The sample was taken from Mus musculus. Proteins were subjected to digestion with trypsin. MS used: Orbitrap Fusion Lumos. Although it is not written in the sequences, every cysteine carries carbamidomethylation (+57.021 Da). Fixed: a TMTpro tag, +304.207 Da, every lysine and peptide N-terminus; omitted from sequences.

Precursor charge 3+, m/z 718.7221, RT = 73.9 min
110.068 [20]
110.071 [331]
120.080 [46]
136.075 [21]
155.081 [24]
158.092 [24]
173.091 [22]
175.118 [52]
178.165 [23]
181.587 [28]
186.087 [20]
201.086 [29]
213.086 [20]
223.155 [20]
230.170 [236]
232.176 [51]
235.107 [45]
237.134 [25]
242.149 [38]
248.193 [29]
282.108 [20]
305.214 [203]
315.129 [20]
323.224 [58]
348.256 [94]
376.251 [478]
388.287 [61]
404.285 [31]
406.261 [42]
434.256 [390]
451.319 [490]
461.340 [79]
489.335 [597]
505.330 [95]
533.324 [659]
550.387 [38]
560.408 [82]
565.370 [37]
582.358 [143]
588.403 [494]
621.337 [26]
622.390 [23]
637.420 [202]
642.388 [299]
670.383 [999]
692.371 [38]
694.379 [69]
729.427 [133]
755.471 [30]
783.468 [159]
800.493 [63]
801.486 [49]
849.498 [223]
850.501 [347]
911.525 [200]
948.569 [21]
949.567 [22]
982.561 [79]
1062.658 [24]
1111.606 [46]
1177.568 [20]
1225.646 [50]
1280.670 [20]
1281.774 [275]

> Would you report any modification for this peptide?
The answer is no.

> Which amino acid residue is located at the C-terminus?
Lysine (K).

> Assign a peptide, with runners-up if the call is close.
EVHIQAENAEFMK (prob. 99%)

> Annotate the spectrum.
imm. H 110.071; imm. F 120.080; internal-NA-CO 158.092; internal-AE-CO 173.091; internal-NA 186.087; internal-AE 201.086; internal-VH 237.134; internal-IQ 242.149; cleaved tag 305.214; internal-AEN 315.129; a1 406.261; b1 434.256; y1 451.319; a2 505.330; b2 533.324; y2 582.358; a3 642.388; b3 670.383; y3 729.427; a4 755.471; b4 783.468; b5 911.525; b6 982.561; b7 1111.606; b8 1225.646
Probably mixed in: ALVPDSVK (2+, m/z 718.95): b2 489.335; y2 550.387; b3 588.403; y3 637.420; y5 849.498; y6 948.569